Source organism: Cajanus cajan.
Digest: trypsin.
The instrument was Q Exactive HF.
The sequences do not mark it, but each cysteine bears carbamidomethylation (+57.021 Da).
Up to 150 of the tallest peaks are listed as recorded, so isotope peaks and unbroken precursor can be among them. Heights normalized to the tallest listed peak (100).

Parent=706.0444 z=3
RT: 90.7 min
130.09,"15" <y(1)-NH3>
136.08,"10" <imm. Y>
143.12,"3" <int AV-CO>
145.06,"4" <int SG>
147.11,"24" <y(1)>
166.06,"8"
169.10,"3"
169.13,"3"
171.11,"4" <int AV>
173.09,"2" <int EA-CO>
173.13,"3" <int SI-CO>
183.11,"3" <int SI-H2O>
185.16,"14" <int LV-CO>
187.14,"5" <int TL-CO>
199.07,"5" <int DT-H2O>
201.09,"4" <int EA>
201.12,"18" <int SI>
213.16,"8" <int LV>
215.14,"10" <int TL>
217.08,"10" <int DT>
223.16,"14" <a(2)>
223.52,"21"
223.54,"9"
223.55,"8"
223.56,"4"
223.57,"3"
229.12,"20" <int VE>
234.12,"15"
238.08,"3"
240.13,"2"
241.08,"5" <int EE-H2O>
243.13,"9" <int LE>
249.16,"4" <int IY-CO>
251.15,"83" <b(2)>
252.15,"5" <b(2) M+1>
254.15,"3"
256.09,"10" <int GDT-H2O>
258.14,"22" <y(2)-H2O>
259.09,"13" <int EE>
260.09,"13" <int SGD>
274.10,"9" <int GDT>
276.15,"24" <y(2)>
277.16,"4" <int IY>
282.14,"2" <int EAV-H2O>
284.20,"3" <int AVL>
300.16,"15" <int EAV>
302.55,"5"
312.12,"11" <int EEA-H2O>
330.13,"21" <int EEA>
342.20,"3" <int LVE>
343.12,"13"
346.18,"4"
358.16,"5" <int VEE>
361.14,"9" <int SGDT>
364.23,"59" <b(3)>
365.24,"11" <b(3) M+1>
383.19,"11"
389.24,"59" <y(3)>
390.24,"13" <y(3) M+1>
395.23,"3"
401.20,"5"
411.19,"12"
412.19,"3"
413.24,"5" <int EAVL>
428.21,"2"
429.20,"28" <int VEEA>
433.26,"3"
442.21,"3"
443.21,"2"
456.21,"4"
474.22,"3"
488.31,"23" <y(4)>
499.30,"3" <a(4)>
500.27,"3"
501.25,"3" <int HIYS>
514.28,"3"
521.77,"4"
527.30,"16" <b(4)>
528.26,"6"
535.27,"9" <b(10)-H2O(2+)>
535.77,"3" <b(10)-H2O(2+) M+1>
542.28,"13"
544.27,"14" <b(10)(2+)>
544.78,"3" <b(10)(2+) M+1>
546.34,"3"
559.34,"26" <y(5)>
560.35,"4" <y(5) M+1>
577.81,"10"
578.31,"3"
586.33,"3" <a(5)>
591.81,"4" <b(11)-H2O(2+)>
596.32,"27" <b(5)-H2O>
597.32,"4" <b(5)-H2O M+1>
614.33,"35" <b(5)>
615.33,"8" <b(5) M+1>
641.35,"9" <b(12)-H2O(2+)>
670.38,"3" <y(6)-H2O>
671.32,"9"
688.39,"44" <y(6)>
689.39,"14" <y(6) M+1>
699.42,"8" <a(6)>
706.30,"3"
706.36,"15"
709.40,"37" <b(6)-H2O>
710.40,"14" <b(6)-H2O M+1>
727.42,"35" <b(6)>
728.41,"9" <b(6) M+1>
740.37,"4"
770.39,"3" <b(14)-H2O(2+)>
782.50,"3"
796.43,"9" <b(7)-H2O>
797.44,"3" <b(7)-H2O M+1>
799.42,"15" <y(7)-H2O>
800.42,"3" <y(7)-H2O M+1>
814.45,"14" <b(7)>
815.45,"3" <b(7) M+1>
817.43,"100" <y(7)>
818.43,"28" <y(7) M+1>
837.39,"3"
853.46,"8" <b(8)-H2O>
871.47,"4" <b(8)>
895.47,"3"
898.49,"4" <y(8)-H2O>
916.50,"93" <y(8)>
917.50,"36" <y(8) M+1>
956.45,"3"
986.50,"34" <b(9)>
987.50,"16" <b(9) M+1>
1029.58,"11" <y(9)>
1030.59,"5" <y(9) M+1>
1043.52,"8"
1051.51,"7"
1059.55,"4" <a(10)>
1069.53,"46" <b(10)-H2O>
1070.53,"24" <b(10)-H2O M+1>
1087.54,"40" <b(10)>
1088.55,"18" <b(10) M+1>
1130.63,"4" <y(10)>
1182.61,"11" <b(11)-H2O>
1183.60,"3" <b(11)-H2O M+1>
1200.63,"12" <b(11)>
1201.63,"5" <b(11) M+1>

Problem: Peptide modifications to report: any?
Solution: The answer is no.

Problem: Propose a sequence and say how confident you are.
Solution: LHIYSISGDTLVEEAVLEK (prob. 0.99)

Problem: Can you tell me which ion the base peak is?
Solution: m/z 817.43 = y(7); the last 7 residues (EEAVLEK), charge 1+.

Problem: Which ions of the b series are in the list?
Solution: b2, b3, b4, b5, b6, b7, b8, b9, b10 and b11.

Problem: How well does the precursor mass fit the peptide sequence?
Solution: The theoretical m/z is 706.0439, which gives an error of +0.7 ppm.

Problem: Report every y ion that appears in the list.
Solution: y1, y2, y3, y4, y5, y6, y7, y8, y9 and y10.